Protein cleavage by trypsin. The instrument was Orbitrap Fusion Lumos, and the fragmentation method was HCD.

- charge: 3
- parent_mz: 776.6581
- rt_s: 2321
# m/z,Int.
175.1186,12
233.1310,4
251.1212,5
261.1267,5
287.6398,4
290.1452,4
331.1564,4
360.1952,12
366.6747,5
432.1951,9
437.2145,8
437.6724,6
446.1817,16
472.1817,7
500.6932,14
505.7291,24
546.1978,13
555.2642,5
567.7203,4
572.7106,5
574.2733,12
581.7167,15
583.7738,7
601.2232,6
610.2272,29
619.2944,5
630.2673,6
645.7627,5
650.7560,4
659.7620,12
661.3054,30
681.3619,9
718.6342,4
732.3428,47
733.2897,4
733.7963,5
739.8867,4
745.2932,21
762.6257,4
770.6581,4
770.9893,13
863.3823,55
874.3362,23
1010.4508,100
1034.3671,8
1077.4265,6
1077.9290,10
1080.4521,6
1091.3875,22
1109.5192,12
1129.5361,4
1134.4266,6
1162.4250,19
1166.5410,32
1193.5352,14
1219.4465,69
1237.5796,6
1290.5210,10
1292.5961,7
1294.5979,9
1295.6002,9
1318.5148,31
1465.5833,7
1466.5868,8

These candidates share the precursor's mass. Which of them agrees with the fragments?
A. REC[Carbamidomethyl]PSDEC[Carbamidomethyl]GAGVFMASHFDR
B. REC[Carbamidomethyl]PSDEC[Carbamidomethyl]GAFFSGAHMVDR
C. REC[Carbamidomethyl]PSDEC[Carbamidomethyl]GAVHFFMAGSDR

REC[Carbamidomethyl]PSDEC[Carbamidomethyl]GAGVFMASHFDR (A).

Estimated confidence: almost certain, 99%
Annotation:
| m/z | ion |
|---|---|
| 175.1186 | y1 |
| 287.6398 | y4^2 |
| 290.1452 | y2 |
| 331.1564 | y5^2 |
| 366.6747 | y6^2 |
| 432.1951 | y7^2 |
| 437.2145 | y3 |
| 437.6724 | b7^2 |
| 446.1817 | b3 |
| 505.7291 | y8^2 |
| 546.1978 | b9^2 |
| 555.2642 | y9^2 |
| 572.7106 | b10-18^2 |
| 574.2733 | y4 |
| 581.7167 | b10^2 |
| 583.7738 | y10^2 |
| 601.2232 | b11-18^2 |
| 610.2272 | b11^2 |
| 619.2944 | y11^2 |
| 630.2673 | b5 |
| 650.7560 | b12-18^2 |
| 659.7620 | b12^2 |
| 661.3054 | y5 |
| 732.3428 | y6 |
| 733.2897 | b13^2 |
| 733.7963 | b13^2+i |
| 745.2932 | b6 |
| 770.6581 | p-18^3 |
| 770.9893 | p-17^3 |
| 863.3823 | y7 |
| 874.3362 | b7 |
| 1010.4508 | y8 |
| 1034.3671 | b8 |
| 1077.4265 | b19^2 |
| 1077.9290 | y19-17^2 |
| 1091.3875 | b9 |
| 1109.5192 | y9 |
| 1134.4266 | a10 |
| 1162.4250 | b10 |
| 1166.5410 | y10 |
| 1219.4465 | b11 |
| 1237.5796 | y11 |
| 1290.5210 | a12 |
| 1294.5979 | y12 |
| 1295.6002 | y12+i |
| 1318.5148 | b12 |
| 1465.5833 | b13 |
| 1466.5868 | b13+i |